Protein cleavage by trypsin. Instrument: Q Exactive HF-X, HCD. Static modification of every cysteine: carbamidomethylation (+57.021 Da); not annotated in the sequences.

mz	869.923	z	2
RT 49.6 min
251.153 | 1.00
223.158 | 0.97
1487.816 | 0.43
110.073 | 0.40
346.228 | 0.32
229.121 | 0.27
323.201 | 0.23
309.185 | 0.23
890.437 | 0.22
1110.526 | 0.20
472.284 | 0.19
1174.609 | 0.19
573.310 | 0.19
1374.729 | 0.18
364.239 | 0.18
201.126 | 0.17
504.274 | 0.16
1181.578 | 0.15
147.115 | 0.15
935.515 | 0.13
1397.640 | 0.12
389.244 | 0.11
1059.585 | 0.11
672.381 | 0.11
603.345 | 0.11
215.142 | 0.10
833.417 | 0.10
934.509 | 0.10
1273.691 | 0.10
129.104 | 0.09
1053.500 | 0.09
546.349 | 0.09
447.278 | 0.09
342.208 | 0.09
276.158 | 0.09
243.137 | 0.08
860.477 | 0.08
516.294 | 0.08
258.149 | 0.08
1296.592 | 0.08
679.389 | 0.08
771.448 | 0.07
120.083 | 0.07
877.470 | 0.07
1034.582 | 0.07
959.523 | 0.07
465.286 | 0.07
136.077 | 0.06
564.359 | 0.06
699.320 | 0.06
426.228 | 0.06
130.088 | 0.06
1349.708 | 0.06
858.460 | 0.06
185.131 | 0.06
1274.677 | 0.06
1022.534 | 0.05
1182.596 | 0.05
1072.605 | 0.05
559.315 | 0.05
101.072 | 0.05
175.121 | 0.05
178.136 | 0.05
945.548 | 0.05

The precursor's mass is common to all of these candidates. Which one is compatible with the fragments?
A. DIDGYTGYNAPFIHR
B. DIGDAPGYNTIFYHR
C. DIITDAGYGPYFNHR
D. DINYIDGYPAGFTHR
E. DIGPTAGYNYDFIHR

The answer is C.

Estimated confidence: 0.99
Fragment ions:
110.073: imm. H
120.083: imm. F
136.077: imm. Y
175.121: y1
201.126: a2
229.121: b2
342.208: b3
426.228: y3
699.320: y12(2+)
833.417: y6
890.437: y7
1053.500: y8
1110.526: y9
1296.592: y11
1397.640: y12
Likely co-fragmented peptide: HILTVDNGATIVDLEK/2 at m/z 869.49, with y1 147.115, b2 251.153, y2 276.158, b3 364.239, y3 389.244, b4 465.286, y4 504.274, b5 564.359, y5 603.345, b6 679.389, b10 1022.534, y10 1059.585, y11 1174.609, y13 1374.729, y14 1487.816